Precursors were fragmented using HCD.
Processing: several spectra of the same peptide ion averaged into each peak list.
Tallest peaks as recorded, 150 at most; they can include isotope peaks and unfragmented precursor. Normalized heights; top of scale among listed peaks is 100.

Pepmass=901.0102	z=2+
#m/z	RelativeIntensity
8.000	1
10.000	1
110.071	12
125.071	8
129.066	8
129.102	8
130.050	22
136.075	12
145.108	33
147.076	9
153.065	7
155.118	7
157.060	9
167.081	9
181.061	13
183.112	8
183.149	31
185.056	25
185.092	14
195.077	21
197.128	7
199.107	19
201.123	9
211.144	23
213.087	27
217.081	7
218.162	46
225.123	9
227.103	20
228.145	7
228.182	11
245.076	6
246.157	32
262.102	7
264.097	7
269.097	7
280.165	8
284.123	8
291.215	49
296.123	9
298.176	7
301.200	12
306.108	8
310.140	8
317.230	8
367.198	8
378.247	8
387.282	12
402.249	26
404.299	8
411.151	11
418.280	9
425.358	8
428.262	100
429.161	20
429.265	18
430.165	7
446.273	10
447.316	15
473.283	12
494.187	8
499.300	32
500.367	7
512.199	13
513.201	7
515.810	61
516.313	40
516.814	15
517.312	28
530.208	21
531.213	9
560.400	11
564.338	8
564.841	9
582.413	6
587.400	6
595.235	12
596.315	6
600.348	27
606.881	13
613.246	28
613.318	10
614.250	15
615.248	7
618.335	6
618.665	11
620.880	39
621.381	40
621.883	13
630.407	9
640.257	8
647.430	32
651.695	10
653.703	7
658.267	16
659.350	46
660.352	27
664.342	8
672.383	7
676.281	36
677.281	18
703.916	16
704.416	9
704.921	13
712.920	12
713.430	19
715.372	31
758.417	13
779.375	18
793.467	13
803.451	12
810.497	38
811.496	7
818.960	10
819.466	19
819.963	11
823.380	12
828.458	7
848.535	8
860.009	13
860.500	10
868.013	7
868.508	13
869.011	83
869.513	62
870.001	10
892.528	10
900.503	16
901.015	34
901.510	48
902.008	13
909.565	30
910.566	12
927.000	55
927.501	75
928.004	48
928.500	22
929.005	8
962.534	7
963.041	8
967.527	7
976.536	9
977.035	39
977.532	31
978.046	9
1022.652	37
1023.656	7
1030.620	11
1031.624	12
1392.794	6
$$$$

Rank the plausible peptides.
  [iTRAQ4plex]-TVTAM[Oxidation]DIVYSLK[iTRAQ4plex]R (prob. 99%)

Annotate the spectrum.
136.075 immonium Y, 145.108 cleaved tag, 218.162 a_1, 246.157 b_1, 317.230 a_2, 418.280 a_3, 428.262 b_3-18, 429.265 b_3-18 iso1, 446.273 b_3, 447.316 y_2, 499.300 b_4-18, 560.400 y_3, 600.348 b_5-64, 630.407 y_4-17, 647.430 y_4, 664.342 b_5, 715.372 b_6-64, 779.375 b_6, 793.467 y_5-17, 810.497 y_5, 811.496 y_5 iso1, 828.458 b_7-64, 869.011 prec-64^2, 869.513 prec-64^2 iso1, 870.001 prec-64^2 iso2, 901.015 prec^2, 901.510 prec^2 iso1, 902.008 prec^2 iso2, 909.565 y_6, 910.566 y_6 iso1, 1022.652 y_7, 1023.656 y_7 iso1, 1392.794 y_11-64

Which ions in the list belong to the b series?
b1, b3, b5 and b6.

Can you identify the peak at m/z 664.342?
The peak at m/z 664.342 comes from b_5, that is, the first 5 residues (TVTAM), charge 1+.

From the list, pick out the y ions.
y2, y3, y4, y5, y6 and y7.